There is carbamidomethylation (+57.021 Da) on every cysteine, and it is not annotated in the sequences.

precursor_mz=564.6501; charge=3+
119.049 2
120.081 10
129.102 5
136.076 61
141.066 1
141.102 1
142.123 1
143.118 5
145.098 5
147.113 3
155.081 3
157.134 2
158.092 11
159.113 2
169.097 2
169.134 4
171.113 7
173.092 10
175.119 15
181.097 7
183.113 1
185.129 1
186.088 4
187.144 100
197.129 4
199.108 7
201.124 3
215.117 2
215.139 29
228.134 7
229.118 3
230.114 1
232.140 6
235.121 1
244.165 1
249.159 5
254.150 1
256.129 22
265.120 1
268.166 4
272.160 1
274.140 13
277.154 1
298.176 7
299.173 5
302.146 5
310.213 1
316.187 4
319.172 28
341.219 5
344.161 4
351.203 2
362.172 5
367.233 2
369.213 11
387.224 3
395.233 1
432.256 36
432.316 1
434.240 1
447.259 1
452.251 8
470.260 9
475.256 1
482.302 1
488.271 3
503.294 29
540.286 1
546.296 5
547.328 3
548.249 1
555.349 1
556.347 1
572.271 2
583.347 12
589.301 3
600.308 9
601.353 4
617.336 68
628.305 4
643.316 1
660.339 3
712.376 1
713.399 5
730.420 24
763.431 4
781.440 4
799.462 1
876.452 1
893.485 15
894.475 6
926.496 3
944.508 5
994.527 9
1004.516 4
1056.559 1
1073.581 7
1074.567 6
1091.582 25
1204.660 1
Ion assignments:
  175.119 y1 +R
  232.140 y2 +G
  319.172 y3 +S
  432.256 y4 +L
  503.294 y5 +A
  617.336 y6 +N
  730.420 y7 +L
  893.485 y8 +Y
  994.527 y9 +T
  1091.582 y10 +P
  546.296 y10 2+
  1204.660 y11 +L
  215.139 b2 +TL
  316.187 b3 +T
  387.224 b4 +A
  488.271 b5 +T
  601.353 b6 +L
  799.462 b8 +PT
  158.092 y1-NH3
  215.117 y2-NH3
  302.146 y3-NH3
  600.308 y6-NH3
  713.399 y7-NH3
  876.452 y8-NH3
  1073.581 y10-H2O
  1074.567 y10-NH3
  197.129 b2-H2O
  298.176 b3-H2O
  369.213 b4-H2O
  470.260 b5-H2O
  583.347 b6-H2O
  781.440 b8-H2O
  944.508 b9-H2O
  187.144 a2
  145.098 TA-CO internal
  155.081 TA-H2O internal
  157.134 AL-CO internal
  171.113 PT-CO internal
  173.092 TA internal
  181.097 PT-H2O internal
  183.113 LS-H2O internal
  185.129 AL internal
  186.088 NA internal
  199.108 PT internal
  201.124 LS internal
  228.134 LN internal
  249.159 YL-CO internal
  254.150 ALS-H2O internal
  256.129 TAT-H2O internal
  265.120 TY internal
  272.160 ALS internal
  274.140 TAT internal
  277.154 YL internal
  299.173 LNA internal
  344.161 PTY-H2O internal
  362.172 PTY internal
  475.256 LPTY internal
  589.301 PTYLN internal
  660.339 PTYLNA internal
  136.076 imm Y
First choice: TLTATLPTYLNALSGR
Estimated confidence: near certain
Could also be: nothing close
PTMs: none; Intensity explained: 87%; Bonds covered: 14 of 15; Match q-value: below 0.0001; From protein: Protein translocase subunit SecA (secA, Q1D1H8); Protein positions: 109-124; Organism: Myxococcus xanthus

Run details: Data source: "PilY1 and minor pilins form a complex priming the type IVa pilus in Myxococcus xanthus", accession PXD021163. The origin of the sample is Myxococcus xanthus DK 1622. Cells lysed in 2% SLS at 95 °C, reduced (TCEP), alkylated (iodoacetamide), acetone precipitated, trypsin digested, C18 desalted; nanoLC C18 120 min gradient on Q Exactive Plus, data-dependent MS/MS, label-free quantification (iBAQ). Conditions of this sample: strain: DK1622 derivative. Proteolysis was carried out with trypsin.